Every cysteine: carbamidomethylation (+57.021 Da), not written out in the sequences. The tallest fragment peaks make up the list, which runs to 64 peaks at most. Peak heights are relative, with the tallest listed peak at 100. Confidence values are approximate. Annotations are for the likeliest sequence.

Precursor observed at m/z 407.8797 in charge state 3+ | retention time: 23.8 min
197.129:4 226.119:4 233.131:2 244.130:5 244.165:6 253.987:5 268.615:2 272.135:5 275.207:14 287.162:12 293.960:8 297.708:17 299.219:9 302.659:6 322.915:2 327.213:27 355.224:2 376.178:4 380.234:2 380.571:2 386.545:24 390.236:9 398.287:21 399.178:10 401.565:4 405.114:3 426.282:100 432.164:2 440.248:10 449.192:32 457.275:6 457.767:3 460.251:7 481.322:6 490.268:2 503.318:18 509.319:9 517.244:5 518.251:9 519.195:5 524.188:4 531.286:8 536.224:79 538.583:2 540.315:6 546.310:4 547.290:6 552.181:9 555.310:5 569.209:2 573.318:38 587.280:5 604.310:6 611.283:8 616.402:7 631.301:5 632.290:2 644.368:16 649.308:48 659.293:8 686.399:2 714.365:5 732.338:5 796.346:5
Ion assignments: [(268.615, "y4++"), (272.135, "y2-NH3"), (287.162, "b5++"), (299.219, "a3"), (327.213, "b3"), (386.545, "precursor-CH4SO+++"), (398.287, "a4"), (426.282, "b4"), (432.164, "y3-NH3"), (449.192, "y3"), (509.319, "b5-CH4SO"), (519.195, "y4-NH3"), (536.224, "y4"), (555.310, "b5-H2O"), (573.318, "b5"), (631.301, "y5-H2O"), (649.308, "y5"), (686.399, "b6"), (796.346, "y6")]
Assignment: RAVVM[Oxidation]ISCNR
How sure: 0.99
Modified residues: oxidation on M5; Molecular formula: C48H88N18O15S2; Calculated monoisotopic mass: 1220.6118 Da; Precursor mass error: +4.5 ppm; Explained intensity: 61%; Measured neutral mass: 1220.617 Da; Order not shown by the fragments: R1-V3, C8-R10

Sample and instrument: The biological material was derived from Homo sapiens. Experimental condition: material: exosomes (extracellular vesicles) from AML blasts; clinical group: acute myeloid leukemia; method: LC-MS/MS, Q Exactive. Protein cleavage by trypsin. For these spectra the fragmentation method was HCD.